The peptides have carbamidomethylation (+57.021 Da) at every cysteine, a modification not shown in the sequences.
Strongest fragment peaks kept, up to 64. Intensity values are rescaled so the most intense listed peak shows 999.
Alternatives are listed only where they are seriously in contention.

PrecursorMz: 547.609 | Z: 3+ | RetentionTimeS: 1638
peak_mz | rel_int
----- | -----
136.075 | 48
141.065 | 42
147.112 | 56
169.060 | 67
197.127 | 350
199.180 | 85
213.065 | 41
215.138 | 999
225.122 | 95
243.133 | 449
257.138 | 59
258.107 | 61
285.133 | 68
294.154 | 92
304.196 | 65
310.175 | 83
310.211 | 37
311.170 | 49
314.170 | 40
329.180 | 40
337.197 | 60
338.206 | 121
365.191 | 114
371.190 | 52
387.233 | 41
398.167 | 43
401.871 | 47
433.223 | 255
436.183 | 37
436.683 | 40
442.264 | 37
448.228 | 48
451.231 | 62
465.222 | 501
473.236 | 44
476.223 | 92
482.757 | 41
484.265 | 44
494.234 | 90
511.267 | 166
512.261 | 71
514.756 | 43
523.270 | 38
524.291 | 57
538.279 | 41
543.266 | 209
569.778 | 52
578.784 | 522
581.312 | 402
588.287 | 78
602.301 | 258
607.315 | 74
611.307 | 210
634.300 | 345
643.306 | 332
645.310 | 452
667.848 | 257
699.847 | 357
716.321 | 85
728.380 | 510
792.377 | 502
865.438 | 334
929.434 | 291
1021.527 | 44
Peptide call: ELLEAGVHFGHM[+15.9949]TR[+28.0313] 90%
Mods: oxidation on M12 and dimethylation on R14; Matched intensity: 81%; Bond coverage: 11 of 13; Protein's organism: Flavobacterium johnsoniae; Observed mass: 1639.805 Da; Residues the ladder does not order: E1-L2, T13-R14
Annotation: 215.138 (a2), 578.784 (y10²⁺), 728.380 (y6-CH4SO), 792.377 (y6), 465.222 (y7²⁺), 645.310 (y5), 243.133 (b2), 581.312 (y5-CH4SO), 699.847 (y12²⁺), 634.300 (y11-H2O²⁺), 865.438 (y7-CH4SO), 643.306 (y11²⁺), 929.434 (y7), 667.848 (y12-CH4SO²⁺), 433.223 (y3-H2O), 611.307 (y11-CH4SO²⁺), 543.266 (y9²⁺), 511.267 (y9-CH4SO²⁺), 338.206 (b3-H2O), 365.191 (internal AGVH), 225.122 (b2-H2O), 294.154 (internal GVH), 588.287 (y4), 285.133 (internal HF), 304.196 (y2), 451.231 (y3), 258.107 (internal EAG), 257.138 (internal HF-CO), 524.291 (y4-CH4SO), 569.778 (y10-H2O²⁺), 371.190 (internal LEAG), 1021.527 (y9-CH4SO), 514.756 (y8²⁺), 538.279 (b5-H2O), 482.757 (y8-CH4SO²⁺), 387.233 (y3-CH4SO), 314.170 (internal LEA)

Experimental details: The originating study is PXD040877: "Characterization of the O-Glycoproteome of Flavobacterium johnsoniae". Sample organism: Flavobacterium johnsoniae UW101. Sample conditions: strain: UW101; material: soluble fraction; extract: SDS-PAGE gel bands, trypsin digest. The sample was digested using trypsin. These spectra were measured on Orbitrap Fusion Lumos.